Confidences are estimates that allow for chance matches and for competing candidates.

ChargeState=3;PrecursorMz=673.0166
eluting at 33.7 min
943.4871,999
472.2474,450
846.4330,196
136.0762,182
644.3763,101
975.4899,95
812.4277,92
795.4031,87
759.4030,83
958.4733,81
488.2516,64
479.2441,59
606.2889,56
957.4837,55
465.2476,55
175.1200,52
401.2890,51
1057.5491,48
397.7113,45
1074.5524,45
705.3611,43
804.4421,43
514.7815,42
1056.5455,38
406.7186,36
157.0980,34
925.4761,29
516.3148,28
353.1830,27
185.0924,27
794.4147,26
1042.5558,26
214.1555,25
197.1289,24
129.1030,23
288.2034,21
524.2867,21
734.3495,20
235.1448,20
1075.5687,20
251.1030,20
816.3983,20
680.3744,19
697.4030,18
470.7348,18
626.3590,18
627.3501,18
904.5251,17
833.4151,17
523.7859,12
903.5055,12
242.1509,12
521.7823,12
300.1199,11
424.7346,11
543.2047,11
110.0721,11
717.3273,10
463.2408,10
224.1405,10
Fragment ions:
175.1200 → y1
288.2034 → y2
401.2890 → y3
516.3148 → y4
644.3763 → y5
759.4030 → y6
846.4330 → y7
943.4871 → y8
472.2474 → y8++
1042.5558 → y9
521.7823 → y9++
626.3590 → b5
812.4277 → b7
406.7186 → b7++
975.4899 → b8
488.2516 → b8++
1074.5524 → b9
627.3501 → y5-NH3
925.4761 → y8-H2O
463.2408 → y8-H2O++
794.4147 → b7-H2O
397.7113 → b7-H2O++
957.4837 → b8-H2O
479.2441 → b8-H2O++
1056.5455 → b9-H2O
157.0980 → int(PS-CO)
185.0924 → int(PS)
197.1289 → int(VP)
300.1199 → int(PSD)
543.2047 → int(PSDQD)
136.0762 → Imm-Y
1057.5491 → b9-H2O iso1
Best hit: [+42.0106]-DVIKQADYVPSDQDLLR
Certainty: 0.99
Also possible: n/a
PTMs: acetylation on the N-terminus
Chemical formula: C88H141N23O31
Protein match: Guanine nucleotide-binding protein G(s) subunit alpha isoforms short (GNAS, P63092)
Location: 183-199
Measured neutral mass: 2016.028 Da

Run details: Taxonomy: Homo sapiens. Spectra were acquired by HCD fragmentation.